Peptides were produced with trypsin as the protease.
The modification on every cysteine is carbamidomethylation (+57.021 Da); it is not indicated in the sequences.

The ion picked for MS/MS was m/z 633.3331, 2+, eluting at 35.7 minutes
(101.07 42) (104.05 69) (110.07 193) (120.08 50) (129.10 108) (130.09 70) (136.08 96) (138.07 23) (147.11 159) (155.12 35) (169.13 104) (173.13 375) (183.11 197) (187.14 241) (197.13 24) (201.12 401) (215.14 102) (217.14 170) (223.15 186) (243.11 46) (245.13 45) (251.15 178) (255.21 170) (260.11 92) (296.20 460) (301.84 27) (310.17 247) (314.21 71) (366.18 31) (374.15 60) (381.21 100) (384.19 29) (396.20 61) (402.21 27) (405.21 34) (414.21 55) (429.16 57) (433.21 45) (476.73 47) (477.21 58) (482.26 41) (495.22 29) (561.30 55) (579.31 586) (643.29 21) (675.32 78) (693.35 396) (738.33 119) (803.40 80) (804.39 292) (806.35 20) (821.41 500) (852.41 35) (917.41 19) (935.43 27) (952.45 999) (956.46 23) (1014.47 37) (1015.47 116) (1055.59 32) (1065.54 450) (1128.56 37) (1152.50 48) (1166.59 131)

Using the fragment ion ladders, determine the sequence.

A precursor at m/z 633.3331 with charge 2+ means a neutral mass of 1264.652 Da.

The y series is read from the C-terminus and starts from water plus a proton (19.018):
y1 147.11: +128.09 = K
y2 310.17: +163.06 = Y
y3 381.21: +71.04 = A
y4 482.26: +101.05 = T
y5 579.31: +97.05 = P
y6 693.35: +114.04 = N
y7 821.41: +128.06 = Q
y8 952.45: +131.04 = M
y9 1065.54: +113.09 = L/I
y10 1166.59: +101.05 = T
The gap from the last y ion to the whole peptide (MH+) is 99.07, which corresponds to V

The b series is read from the N-terminus and starts from a proton (1.007):
b2 201.12: +200.11 = a gap that could be L/I + S, or T + V
b3 314.21: +113.09 = L/I

The spectrum is assigned to VTIMQNPTAYK, calculated mass 1264.649 Da. The masses do not tell L from I, so that choice is not read from the ladders.

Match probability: 0.99
Peak assignments: imm Q 101.07 | imm M 104.05 | y1-H2O 129.10 | y1-NH3 130.09 | imm Y 136.08 | y1 147.11 | a2 173.13 | b2-H2O 183.11 | TI-CO internal 187.14 | TI-H2O internal 197.13 | b2 201.12 | TI internal 215.14 | IM-CO internal 217.14 | QN internal 243.11 | IM internal 245.13 | MQ internal 260.11 | b3-H2O 296.20 | y2 310.17 | b3 314.21 | MQN internal 374.15 | y3 381.21 | NPTA internal 384.19 | y7-H2O 2+ 402.21 | PTAY internal 433.21 | y8 2+ 476.73 | y4 482.26 | y5-H2O 561.30 | y5 579.31 | y6 693.35 | y7-H2O 803.40 | y7-NH3 804.39 | y7 821.41 | y8-NH3 935.43 | y8 952.45 | y9 1065.54 | y10 1166.59